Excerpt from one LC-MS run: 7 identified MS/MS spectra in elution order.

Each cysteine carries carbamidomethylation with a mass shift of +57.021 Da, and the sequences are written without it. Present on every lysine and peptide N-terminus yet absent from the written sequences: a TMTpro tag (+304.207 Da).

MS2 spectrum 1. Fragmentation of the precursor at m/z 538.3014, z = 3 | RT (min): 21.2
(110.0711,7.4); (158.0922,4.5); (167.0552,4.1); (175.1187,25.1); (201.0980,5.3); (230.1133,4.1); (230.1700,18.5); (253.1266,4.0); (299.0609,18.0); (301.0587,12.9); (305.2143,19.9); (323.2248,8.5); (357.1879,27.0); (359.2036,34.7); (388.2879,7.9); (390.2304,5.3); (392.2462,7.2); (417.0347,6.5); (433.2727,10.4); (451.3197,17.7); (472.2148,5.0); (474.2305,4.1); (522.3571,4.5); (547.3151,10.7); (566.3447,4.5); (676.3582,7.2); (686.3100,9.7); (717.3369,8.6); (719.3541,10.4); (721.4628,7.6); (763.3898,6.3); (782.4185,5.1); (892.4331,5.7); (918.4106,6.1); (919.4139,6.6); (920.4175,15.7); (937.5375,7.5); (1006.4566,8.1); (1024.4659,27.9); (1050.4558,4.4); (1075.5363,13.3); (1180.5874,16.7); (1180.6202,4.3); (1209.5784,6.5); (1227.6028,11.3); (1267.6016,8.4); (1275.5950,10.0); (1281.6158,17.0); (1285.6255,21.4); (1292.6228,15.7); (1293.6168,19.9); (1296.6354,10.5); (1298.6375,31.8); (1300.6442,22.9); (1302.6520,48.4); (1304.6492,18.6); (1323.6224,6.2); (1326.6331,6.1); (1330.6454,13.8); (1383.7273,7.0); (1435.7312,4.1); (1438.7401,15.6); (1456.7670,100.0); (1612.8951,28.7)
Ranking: {"QNESENRK": "90%"}
Calculated monoisotopic mass: 1611.8826 Da | Backbone bonds with an ion: 6 of 7 | Protein match: Inositol 1,4,5-trisphosphate-gated calcium channel ITPR2 (Itpr2, Q9Z329) | Taxon: Mus musculus | Order not shown by the fragments: N6-R7
Fragment matches: 451.3197 = y1; 721.4628 = y3; 937.5375 = y5; 1180.6202 = y7; 433.2727 = b1; 547.3151 = b2; 676.3582 = b3; 763.3898 = b4; 892.4331 = b5; 1612.8951 = precursor; 305.2143 = tag ion

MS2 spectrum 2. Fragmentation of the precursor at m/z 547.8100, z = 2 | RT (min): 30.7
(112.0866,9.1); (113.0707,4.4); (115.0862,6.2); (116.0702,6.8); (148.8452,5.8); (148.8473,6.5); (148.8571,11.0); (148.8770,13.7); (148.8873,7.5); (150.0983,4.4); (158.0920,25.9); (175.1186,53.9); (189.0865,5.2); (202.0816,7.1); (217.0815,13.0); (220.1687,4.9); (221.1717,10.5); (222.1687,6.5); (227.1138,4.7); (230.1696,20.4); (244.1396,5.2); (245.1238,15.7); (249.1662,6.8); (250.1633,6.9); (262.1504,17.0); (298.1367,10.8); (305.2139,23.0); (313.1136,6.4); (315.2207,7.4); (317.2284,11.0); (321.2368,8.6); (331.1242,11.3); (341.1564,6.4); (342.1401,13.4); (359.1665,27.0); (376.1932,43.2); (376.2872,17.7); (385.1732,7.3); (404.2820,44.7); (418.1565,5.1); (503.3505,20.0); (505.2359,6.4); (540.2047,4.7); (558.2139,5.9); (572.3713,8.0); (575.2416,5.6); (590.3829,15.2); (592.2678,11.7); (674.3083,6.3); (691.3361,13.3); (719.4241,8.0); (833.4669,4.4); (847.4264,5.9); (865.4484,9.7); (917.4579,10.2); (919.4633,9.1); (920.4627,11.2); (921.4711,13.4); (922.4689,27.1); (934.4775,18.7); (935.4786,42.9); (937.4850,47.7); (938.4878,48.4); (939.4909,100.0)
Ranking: {"VVSENSR": "99%"}
Calculated monoisotopic mass: 1093.6052 Da | Backbone bonds with an ion: 6 of 6 | Protein match: Nuclear mitotic apparatus protein 1 (Numa1, E9Q7G0) | Taxon: Mus musculus | Order not shown by the fragments: none
Fragment matches: 175.1186 = y1; 262.1504 = y2; 376.1932 = y3; 505.2359 = y4; 592.2678 = y5; 691.3361 = y6; 404.2820 = b1; 503.3505 = b2; 590.3829 = b3; 719.4241 = b4; 833.4669 = b5; 158.0920 = y1-17; 244.1396 = y2-18; 245.1238 = y2-17; 359.1665 = y3-17; 575.2416 = y5-17; 674.3083 = y6-17; 572.3713 = b3-18; 376.2872 = a1; 313.1136 = internal SEN-18; 331.1242 = internal SEN; 418.1565 = internal SENS; 112.0866 = imm R-17; 305.2139 = tag ion

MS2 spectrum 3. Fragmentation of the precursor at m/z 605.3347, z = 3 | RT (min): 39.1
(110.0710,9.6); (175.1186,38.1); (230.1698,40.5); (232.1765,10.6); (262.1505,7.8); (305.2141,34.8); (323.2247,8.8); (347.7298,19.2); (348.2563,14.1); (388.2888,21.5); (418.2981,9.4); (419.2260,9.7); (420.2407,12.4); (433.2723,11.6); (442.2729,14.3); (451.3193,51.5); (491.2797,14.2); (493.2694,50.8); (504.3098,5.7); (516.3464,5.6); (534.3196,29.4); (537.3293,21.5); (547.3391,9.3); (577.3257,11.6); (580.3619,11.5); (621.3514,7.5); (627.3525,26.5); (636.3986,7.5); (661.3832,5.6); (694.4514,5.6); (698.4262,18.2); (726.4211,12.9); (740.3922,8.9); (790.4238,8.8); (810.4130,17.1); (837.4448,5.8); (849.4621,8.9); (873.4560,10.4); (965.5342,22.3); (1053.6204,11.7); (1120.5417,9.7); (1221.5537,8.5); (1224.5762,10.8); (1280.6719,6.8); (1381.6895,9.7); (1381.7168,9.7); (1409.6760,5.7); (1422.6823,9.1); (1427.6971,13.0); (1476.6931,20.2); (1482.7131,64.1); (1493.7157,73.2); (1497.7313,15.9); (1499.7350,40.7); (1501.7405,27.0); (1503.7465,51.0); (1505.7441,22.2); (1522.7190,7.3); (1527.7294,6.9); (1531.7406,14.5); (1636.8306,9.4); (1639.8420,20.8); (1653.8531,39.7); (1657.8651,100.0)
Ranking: {"LENESQDSRK": "90%"}
Calculated monoisotopic mass: 1812.9827 Da | Backbone bonds with an ion: 6 of 9 | Protein match: Nestin (Nes, Q6P5H2) | Taxon: Mus musculus | Order not shown by the fragments: S5-D7, S8-R9
Fragment matches: 451.3193 = y1; 694.4514 = y3; 347.7298 = y3(2+); 418.2981 = b1; 547.3391 = b2; 661.3832 = b3; 790.4238 = b4; 1120.5417 = b7; 305.2141 = tag ion

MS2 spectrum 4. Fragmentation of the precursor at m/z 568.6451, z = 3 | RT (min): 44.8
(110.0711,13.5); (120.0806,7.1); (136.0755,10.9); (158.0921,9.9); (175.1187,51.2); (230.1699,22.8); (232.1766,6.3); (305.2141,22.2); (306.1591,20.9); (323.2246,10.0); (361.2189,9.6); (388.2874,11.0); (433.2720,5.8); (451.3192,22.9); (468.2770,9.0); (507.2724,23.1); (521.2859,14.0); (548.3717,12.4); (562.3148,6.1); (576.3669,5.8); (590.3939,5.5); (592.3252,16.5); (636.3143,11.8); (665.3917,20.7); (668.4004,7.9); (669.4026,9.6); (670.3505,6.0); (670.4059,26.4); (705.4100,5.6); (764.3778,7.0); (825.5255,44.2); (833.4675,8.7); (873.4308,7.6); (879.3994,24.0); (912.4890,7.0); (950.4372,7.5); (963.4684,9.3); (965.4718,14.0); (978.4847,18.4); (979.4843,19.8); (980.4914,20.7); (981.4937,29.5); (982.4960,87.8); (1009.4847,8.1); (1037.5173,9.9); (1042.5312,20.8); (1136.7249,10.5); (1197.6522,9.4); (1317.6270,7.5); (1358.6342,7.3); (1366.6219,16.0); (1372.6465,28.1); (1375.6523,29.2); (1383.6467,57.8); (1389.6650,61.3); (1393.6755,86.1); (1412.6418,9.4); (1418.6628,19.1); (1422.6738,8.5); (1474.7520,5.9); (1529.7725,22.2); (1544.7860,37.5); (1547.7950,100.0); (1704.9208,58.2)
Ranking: {"SDEQDAFKR": "99%"}
Calculated monoisotopic mass: 1702.9135 Da | Backbone bonds with an ion: 6 of 8 | Protein match: procollagen-proline 4-dioxygenase (P4ha2, Q5SX75) | Taxon: Mus musculus | Order not shown by the fragments: S1-D2, F7-K8
Fragment matches: 175.1187 = y1; 825.5255 = y4; 1197.6522 = y7; 507.2724 = b2; 636.3143 = b3; 764.3778 = b4; 879.3994 = b5; 950.4372 = b6; 158.0921 = y1-17; 590.3939 = y2-17; 120.0806 = imm F; 305.2141 = tag ion
Probably co-isolated: SEAIQNTHFQAR (3+), giving 521.2859 = b2; 592.3252 = b3; 705.4100 = b4; 833.4675 = b5; 873.4308 = y7

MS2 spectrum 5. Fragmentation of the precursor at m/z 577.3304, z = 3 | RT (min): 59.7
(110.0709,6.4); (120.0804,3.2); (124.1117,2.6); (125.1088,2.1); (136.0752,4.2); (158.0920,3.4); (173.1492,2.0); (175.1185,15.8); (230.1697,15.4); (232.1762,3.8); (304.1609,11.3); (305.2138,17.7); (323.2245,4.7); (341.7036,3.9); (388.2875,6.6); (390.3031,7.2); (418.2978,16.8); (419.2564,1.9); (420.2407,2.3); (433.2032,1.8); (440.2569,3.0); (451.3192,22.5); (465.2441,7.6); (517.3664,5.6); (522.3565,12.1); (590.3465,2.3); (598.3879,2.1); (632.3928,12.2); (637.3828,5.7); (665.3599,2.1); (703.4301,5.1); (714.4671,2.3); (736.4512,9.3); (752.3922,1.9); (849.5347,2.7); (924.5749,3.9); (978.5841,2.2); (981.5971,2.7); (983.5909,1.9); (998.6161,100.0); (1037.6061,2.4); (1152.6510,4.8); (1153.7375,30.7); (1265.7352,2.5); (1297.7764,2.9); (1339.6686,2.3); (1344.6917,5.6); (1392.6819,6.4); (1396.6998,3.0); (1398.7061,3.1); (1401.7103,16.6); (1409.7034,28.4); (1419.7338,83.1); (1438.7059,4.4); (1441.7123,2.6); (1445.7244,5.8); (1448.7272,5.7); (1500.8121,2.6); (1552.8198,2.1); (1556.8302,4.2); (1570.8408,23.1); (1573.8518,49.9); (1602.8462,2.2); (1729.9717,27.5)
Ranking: {"CLSSLKEER": "90%"}
Calculated monoisotopic mass: 1728.9690 Da | Backbone bonds with an ion: 7 of 8 | Protein match: 6-phosphogluconate dehydrogenase, decarboxylating (Pgd, Q9DCD0) | Taxon: Mus musculus | Order not shown by the fragments: L5-K6
Fragment matches: 175.1185 = y1; 304.1609 = y2; 433.2032 = y3; 978.5841 = y5; 1152.6510 = y7; 1265.7352 = y8; 465.2441 = b1; 665.3599 = b3; 752.3922 = b4; 1297.7764 = b6; 158.0920 = y1-17; 1729.9717 = precursor; 305.2138 = tag ion

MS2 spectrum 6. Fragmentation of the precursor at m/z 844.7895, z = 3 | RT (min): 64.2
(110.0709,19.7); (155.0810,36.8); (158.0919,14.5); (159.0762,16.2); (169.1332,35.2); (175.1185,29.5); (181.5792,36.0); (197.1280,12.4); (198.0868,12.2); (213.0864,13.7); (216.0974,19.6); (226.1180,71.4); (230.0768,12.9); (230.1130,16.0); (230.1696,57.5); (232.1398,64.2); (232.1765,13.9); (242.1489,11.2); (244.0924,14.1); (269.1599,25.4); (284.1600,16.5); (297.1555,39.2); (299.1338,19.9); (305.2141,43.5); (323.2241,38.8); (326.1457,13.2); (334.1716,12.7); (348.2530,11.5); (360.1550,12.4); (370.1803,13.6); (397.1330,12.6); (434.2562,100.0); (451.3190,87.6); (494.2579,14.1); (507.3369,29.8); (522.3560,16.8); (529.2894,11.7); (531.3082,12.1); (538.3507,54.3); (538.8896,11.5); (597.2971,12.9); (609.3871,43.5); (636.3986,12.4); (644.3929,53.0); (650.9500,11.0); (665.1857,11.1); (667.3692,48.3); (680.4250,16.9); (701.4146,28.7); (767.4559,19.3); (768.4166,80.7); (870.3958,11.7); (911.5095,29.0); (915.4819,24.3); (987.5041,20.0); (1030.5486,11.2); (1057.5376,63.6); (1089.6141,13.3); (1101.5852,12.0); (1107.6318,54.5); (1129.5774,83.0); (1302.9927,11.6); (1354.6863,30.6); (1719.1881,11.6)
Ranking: {"EPLGNDGAAPGAAPVSGSAASK": "99%"}
Calculated monoisotopic mass: 2531.3477 Da | Backbone bonds with an ion: 14 of 21 | Protein match: Vacuolar protein sorting-associated protein 11 homolog (Vps11, Q91W86) | Taxon: Mus musculus | Order not shown by the fragments: N5-G7, P10-A12, P14-V15, S16-G17
Fragment matches: 451.3190 = y1; 538.3507 = y2; 609.3871 = y3; 680.4250 = y4; 767.4559 = y5; 911.5095 = y7; 1107.6318 = y9; 434.2562 = b1; 531.3082 = b2; 644.3929 = b3; 701.4146 = b4; 987.5041 = b7; 1129.5774 = b9; 1354.6863 = b12; 1089.6141 = y9-18; 1101.5852 = a9; 198.0868 = internal GSA-18; 216.0974 = internal GSA; 226.1180 = internal APG; 230.1130 = internal SAA; 244.0924 = internal DGA; 284.1600 = internal PVS; 297.1555 = internal GAAP; 305.2141 = tag ion

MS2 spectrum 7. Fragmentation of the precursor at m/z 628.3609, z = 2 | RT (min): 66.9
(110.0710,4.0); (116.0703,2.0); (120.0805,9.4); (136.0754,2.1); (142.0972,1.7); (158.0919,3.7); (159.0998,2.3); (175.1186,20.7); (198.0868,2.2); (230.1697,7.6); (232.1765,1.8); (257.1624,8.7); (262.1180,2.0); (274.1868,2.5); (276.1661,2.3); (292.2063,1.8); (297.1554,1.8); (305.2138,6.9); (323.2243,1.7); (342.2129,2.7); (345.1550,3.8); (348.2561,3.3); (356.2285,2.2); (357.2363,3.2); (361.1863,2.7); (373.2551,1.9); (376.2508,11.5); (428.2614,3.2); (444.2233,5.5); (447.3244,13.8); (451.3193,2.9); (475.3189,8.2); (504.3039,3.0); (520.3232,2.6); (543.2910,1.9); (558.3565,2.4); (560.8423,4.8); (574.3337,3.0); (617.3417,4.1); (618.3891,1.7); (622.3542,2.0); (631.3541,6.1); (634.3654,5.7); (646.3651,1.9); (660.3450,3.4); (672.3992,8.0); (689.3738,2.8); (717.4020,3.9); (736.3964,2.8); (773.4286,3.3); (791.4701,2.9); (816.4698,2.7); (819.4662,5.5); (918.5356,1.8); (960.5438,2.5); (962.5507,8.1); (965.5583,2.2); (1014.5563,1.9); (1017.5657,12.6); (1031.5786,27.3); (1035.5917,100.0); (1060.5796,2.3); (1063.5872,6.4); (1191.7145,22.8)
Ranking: {"AVM(ox)NFVVR": "99%"}
Calculated monoisotopic mass: 1254.7079 Da | Backbone bonds with an ion: 7 of 7 | Protein match: Multifunctional procollagen lysine hydroxylase and glycosyltransferase LH3 (Plod3, Q9R0E1) | Taxon: Mus musculus | Order not shown by the fragments: none
Fragment matches: 175.1186 = y1; 274.1868 = y2; 373.2551 = y3; 520.3232 = y4; 634.3654 = y5; 376.2508 = b1; 475.3189 = b2; 622.3542 = b3; 736.3964 = b4; 158.0919 = y1-17; 257.1624 = y2-17; 356.2285 = y3-17; 617.3417 = y5-17; 717.4020 = y6-64; 816.4698 = y7-64; 558.3565 = b3-64; 672.3992 = b4-64; 819.4662 = b5-64; 918.5356 = b6-64; 1063.5872 = b7-18; 348.2561 = a1; 447.3244 = a2; 361.1863 = internal NFV; 120.0805 = imm F; 305.2138 = tag ion

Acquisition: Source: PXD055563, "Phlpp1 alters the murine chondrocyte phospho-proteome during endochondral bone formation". Species of origin: Mus musculus. Sample conditions: material: chondrocytes; extract: total protein (unenriched); fraction: 09. The protease here was trypsin. The instrument in this experiment was Orbitrap Fusion Lumos.